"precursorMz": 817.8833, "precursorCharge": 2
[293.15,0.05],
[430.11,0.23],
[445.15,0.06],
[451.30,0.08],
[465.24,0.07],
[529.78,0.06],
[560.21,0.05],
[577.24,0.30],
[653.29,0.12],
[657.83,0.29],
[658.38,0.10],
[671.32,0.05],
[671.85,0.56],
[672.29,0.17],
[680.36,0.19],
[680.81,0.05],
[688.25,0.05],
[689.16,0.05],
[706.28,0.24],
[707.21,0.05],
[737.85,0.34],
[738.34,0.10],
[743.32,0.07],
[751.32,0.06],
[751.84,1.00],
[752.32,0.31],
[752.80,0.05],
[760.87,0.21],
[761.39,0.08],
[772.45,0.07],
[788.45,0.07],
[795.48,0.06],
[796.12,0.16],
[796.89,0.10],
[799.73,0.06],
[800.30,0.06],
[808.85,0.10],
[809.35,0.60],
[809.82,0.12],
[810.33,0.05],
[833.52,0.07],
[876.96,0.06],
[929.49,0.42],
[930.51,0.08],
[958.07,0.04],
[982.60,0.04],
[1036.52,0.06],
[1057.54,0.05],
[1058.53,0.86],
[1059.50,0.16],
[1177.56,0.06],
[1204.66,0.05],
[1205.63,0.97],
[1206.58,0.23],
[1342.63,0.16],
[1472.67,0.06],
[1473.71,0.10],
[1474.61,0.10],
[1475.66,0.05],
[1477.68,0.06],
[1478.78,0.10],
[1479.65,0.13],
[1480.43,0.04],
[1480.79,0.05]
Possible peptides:
1. (tmtpro)-SFNYIEFHC(cam)N: very strong
PTMs: a TMTpro tag on the N-terminus and carbamidomethylation on C9
Matched intensity: 61%
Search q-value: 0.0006
Observed mass: 1633.752 Da
Order taken from the database: S1-N3, Y4-I5
Ions assigned: 293.15 is y2 | 430.11 is y3 | 560.21 is y4-NH3 | 577.24 is y4 | 653.29 is b3 | 671.85 is b8²⁺ | 688.25 is y5-H2O | 706.28 is y5 | 707.21 is y5 isotope | 751.84 is b9²⁺ | 788.45 is a4 | 809.35 is precursor-H2O²⁺ | 809.82 is precursor-NH3²⁺ | 929.49 is b5 | 930.51 is b5 isotope | 1058.53 is b6 | 1059.50 is b6 isotope | 1177.56 is a7 | 1205.63 is b7 | 1206.58 is b7 isotope | 1342.63 is b8

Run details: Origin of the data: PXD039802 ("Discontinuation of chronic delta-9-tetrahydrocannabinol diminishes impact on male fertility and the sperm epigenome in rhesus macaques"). Organism: Macaca mulatta. Sample conditions: run type: fraction series; material: seminal fluid; mixed conditions: pre-THC, moderate THC, heavy THC and post-discontinuation samples plus pooled reference. Protease: trypsin. Analysis was carried out on Orbitrap Fusion. Low-resolution MS/MS; allow 0.5 m/z on fragment masses.